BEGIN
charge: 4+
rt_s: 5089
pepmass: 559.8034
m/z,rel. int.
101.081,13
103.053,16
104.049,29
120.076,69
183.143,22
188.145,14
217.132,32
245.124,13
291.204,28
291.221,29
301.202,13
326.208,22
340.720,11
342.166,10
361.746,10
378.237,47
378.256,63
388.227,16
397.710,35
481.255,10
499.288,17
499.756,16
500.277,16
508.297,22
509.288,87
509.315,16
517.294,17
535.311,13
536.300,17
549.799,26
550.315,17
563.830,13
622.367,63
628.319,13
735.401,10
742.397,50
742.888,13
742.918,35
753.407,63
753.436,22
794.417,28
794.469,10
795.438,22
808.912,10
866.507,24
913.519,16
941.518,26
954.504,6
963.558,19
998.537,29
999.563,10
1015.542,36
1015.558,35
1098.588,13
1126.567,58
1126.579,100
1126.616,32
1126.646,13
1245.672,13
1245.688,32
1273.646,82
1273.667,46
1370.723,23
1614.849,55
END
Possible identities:
  (itraq4)-DK(itraq4)FDFGQFPIMLMSK(itraq4), 99%
Modified residues: an iTRAQ 4-plex tag on the N-terminus, an iTRAQ 4-plex tag on K2 and an iTRAQ 4-plex tag on K15
Precursor error: +2.1 ppm
Intensity explained: 40%
Observed mass: 2235.184 Da
Residues the ladder does not order: D1-D4, F5-G6, M13-K15
Fragment annotation:
1126.58	b7
509.29	y3
1273.65	b8
753.41	y5
622.37	y4
1614.85	b11
742.40	b10^2+
397.71	b4^2+
998.54	b6
794.42	b4
866.51	y6
1370.72	b9
963.56	y7
499.76	b6^2+
628.32	b8-18^2+
1098.59	a7
735.40	y5-18

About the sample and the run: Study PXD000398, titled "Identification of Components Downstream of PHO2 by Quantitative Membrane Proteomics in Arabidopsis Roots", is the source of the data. organism=Arabidopsis thaliana. Conditions of this sample: material: root; fraction: SCX fraction 48. Protein cleavage by trypsin. Which instrument? TripleTOF 5600.